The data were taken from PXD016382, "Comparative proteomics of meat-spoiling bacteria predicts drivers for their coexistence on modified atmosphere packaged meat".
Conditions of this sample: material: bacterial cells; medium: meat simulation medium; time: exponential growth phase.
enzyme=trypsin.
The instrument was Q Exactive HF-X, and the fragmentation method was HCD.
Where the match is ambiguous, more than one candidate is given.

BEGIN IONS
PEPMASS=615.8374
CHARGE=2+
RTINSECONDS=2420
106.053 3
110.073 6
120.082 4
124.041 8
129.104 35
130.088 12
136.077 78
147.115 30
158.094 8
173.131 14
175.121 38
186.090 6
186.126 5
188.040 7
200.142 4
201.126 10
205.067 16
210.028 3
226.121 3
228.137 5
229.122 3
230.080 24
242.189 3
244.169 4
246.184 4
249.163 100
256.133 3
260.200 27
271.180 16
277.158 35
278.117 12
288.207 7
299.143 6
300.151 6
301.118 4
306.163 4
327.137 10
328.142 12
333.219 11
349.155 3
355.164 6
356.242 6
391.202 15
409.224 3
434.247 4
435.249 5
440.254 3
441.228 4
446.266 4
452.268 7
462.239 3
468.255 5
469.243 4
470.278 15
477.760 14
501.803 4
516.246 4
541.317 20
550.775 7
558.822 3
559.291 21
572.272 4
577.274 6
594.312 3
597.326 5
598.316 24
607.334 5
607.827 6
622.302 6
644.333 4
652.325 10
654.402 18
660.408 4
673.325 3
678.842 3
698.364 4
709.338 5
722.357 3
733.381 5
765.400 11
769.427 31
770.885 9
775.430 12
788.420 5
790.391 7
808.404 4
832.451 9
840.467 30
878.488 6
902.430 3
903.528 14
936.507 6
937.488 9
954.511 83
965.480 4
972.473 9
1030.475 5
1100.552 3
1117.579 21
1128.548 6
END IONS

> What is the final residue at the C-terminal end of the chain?
K = lysine.

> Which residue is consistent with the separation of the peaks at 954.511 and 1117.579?
The step is 163.068; tyrosine (Y) has residue mass 163.063 and matches it.

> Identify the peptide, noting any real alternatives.
IYNADIAHSVK (confidence 0.99)

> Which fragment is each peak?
{"249.163": "a2", "954.511": "y9", "136.077": "imm Y", "277.158": "b2", "129.104": "y1-H2O", "769.427": "y7", "147.115": "y1", "840.467": "y8", "1117.579": "y10", "559.291": "y10++", "541.317": "y5", "654.402": "y6", "470.278": "y4", "391.202": "b3", "477.760": "y9++", "130.088": "y1-NH3", "278.117": "int YN", "333.219": "y3", "201.126": "int DI-CO", "937.488": "y9-NH3", "158.094": "int NA-CO", "452.268": "y4-H2O", "550.775": "y10-NH3++", "110.073": "imm H", "186.090": "int NA", "577.274": "b5", "936.507": "y9-H2O", "434.247": "a4", "246.184": "y2", "301.118": "int NAD", "469.243": "y9-NH3++", "673.325": "b6-NH3", "1100.552": "y10-NH3", "462.239": "b4", "349.155": "int YNA", "229.122": "int DI", "409.224": "int IAHS"}

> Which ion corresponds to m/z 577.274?
The peak at m/z 577.274 belongs to b5, i.e. the first 5 residues (IYNAD), charge 1+.

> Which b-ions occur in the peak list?
b2, b3, b4 and b5.

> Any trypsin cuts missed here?
Missed sites: 0.